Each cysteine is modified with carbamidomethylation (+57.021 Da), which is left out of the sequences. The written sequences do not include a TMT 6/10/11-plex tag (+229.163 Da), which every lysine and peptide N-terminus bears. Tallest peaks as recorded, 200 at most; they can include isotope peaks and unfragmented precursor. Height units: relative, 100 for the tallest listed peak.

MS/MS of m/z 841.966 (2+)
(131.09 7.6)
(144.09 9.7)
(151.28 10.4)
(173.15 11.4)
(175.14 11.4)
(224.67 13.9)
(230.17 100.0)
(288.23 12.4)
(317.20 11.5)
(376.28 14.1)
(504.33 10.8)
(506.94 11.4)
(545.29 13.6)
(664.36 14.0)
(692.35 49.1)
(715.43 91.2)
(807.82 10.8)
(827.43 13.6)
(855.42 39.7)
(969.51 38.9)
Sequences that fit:
1) SNNFYLPNQK: high
Formula: C71[13C]8H121N17[15N]2O21
Theoretical neutral mass: 1681.9194 Da
Intensity explained: 72%
Bonds covered: 7 of 9
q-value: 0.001
Protein's organism: Homo sapiens
Measured neutral mass: 1681.917 Da
Specificity: one end was not made by the enzyme
Ions assigned:
y1: 376.28
y2: 504.33
y4: 715.43
b1: 317.20
b3: 545.29
b4: 692.35
b5: 855.42
a4: 664.36
a5: 827.43
tag ion: 230.17

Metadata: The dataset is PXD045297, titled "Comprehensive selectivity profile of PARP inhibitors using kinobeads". The sample was obtained from Homo sapiens. Experimental condition: material: lysate mix of HEK293, K-562, HepG2 cells and placenta; method: kinobeads pull-down, TMT labelled. Digest: trypsin.